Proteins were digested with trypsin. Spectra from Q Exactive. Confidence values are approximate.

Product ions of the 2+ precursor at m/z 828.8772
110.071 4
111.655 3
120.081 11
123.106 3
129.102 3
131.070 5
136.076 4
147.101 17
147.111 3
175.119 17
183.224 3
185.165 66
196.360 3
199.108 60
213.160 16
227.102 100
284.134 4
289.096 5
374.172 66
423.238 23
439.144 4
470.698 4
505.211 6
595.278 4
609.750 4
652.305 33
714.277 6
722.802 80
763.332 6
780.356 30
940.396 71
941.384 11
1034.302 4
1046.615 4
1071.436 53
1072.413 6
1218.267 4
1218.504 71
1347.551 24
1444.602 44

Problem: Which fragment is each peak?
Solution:
227.102  PE internal
722.802  y12^2+
940.396  y8
1218.504  y10
185.165  a2
374.172  PEF internal
199.108  PE-28 internal
1071.436  y9
1444.602  y12
652.305  y6
780.356  y7
1347.551  y11
423.238  y3
175.119  y1
213.160  b2
120.081  imm(F)
763.332  y7-17
505.211  PEFM internal
289.096  C[Carbamidomethyl]Q internal
470.698  y8^2+
595.278  y5
609.750  y10^2+
439.144  FMC[Carbamidomethyl] internal

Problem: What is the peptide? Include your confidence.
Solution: VIPEFMC[Carbamidomethyl]QGGDFTR (prob. 0.99)

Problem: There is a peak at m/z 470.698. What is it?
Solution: The identity of the m/z 470.698 peak is y8^2+: the last 8 residues (CQGGDFTR), charge 2+.

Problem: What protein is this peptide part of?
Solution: Peptidyl-prolyl cis-trans isomerase (Os02g0121300, A0A0P0VE12), residues 63 to 76.

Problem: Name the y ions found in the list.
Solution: y1, y3, y5, y6, y7, y8, y9, y10, y11 and y12.

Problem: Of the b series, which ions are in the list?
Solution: b2.